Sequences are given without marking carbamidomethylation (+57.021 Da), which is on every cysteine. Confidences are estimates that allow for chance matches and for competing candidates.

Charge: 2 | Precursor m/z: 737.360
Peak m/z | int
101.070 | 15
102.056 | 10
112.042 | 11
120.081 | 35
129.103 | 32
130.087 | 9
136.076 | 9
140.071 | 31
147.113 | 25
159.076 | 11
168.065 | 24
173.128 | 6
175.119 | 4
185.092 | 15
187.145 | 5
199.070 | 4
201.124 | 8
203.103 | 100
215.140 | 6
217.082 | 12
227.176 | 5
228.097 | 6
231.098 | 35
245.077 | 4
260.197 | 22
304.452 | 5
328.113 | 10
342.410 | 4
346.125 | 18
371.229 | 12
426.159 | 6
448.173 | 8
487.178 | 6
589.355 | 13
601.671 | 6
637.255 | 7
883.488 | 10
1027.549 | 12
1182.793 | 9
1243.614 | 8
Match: TEDTGSFFSLELK
Confidence in the match: very strong
Elemental formula: C66H100N14O24
Calculated mass: 1472.7035 Da
Bond coverage: 7 of 12
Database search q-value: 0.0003
Protein: TPR domain-containing protein (TPE_2396, S5ZWS9)
Precursor neutral mass: 1472.705 Da
Interpreted peaks:
102.056 → immonium E
120.081 → immonium F
129.103 → y1-H2O
130.087 → y1-NH3
147.113 → y1
159.076 → int TG
173.128 → int SL-CO
199.070 → int DT-H2O
201.124 → int SL
203.103 → a2
217.082 → int DT
231.098 → b2
245.077 → int ED
260.197 → y2
328.113 → b3-H2O
346.125 → b3
371.229 → y3-H2O
589.355 → y5
883.488 → y7
1027.549 → y9
1243.614 → y11

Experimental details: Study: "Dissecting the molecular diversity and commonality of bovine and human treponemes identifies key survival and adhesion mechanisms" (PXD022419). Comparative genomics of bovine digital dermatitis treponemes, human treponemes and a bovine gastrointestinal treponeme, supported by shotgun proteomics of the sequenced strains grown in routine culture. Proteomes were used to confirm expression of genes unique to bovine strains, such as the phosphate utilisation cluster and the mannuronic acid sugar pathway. Digestion enzyme: trypsin. Run on Q Exactive.